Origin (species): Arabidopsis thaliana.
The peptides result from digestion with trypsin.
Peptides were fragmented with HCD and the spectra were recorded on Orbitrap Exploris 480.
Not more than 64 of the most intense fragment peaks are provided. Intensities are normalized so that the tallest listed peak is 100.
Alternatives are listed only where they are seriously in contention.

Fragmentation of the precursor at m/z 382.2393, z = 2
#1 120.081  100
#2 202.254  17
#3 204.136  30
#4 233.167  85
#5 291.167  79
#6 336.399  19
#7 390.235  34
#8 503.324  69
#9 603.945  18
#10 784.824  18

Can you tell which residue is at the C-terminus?
Lysine, K.

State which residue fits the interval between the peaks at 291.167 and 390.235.
The match is valine (V): gap 99.068, residue mass 99.068.

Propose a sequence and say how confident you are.
1) FIIVSGK - 99%

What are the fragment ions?
imm(F) 120.081; a_2+ 233.167; y_3+ 291.167; y_5+ 503.324; y_4+ 390.235; y_2+ 204.136

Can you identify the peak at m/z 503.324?
The peak at m/z 503.324 is the ion y_5+, which here means the last 5 residues (IVSGK), charge 1+.

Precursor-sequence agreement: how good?
From the calculated m/z, 382.2393, an error of +0.1 ppm follows.

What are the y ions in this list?
y2, y3, y4 and y5.

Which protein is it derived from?
CCHC-type domain-containing protein (C24_LOCUS16492, A0A5S9XNB9), residues 206 to 212 (other genes whose proteins hold it: 4).